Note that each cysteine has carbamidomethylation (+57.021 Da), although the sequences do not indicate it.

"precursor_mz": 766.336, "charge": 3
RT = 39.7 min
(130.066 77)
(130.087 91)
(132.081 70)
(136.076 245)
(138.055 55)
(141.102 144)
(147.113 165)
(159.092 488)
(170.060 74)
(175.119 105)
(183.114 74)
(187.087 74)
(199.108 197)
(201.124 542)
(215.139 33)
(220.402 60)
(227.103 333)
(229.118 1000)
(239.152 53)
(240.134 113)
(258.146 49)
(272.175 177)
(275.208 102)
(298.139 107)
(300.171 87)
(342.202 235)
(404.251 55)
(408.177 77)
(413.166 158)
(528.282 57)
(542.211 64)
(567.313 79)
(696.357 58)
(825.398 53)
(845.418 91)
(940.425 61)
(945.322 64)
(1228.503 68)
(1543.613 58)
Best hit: VELWPEADECQDEEYEKK
Chance of being right: 0.99
Other possibilities: nothing close
Elemental formula: C99H145N23O38S
Backbone bonds with an ion: 9 of 17
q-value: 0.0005
Source protein: Complement C3 (C3, A0A9L0RG95)
Taxon: Equus caballus
Stretches of unproven order: V1-E2, P5-E6, A7-E13
Interpreted peaks:
(130.066 77) [none]
(130.087 91) [y1-NH3]
(132.081 70) [none]
(136.076 245) [Y immonium]
(138.055 55) [none]
(141.102 144) [none]
(147.113 165) [y1]
(159.092 488) [W immonium]
(170.060 74) [none]
(175.119 105) [none]
(183.114 74) [none]
(187.087 74) [none]
(199.108 197) [int(PE-CO)]
(201.124 542) [a2]
(215.139 33) [none]
(220.402 60) [none]
(227.103 333) [int(PE)]
(229.118 1000) [b2]
(239.152 53) [none]
(240.134 113) [int(EK-H2O)]
(258.146 49) [int(EK)]
(272.175 177) [int(LW-CO)]
(275.208 102) [y2]
(298.139 107) [int(PEA)]
(300.171 87) [int(LW)]
(342.202 235) [b3]
(404.251 55) [y3]
(408.177 77) [none]
(413.166 158) [int(PEAD)]
(528.282 57) [b4]
(542.211 64) [int(PEADE)]
(567.313 79) [y4]
(696.357 58) [y5]
(825.398 53) [none]
(845.418 91) [none]
(940.425 61) [none]
(945.322 64) [none]
(1228.503 68) [none]
(1543.613 58) [y12]

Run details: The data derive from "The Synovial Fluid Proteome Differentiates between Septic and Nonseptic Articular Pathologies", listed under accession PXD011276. Organism: Equus caballus. Conditions of this sample: material: synovial fluid; health: healthy; collection: post mortem, abattoir; extract: ProteoMiner low-abundance protein enrichment, on-bead tryptic digest. Digestion: trypsin. The mass spectrometer was Q Exactive.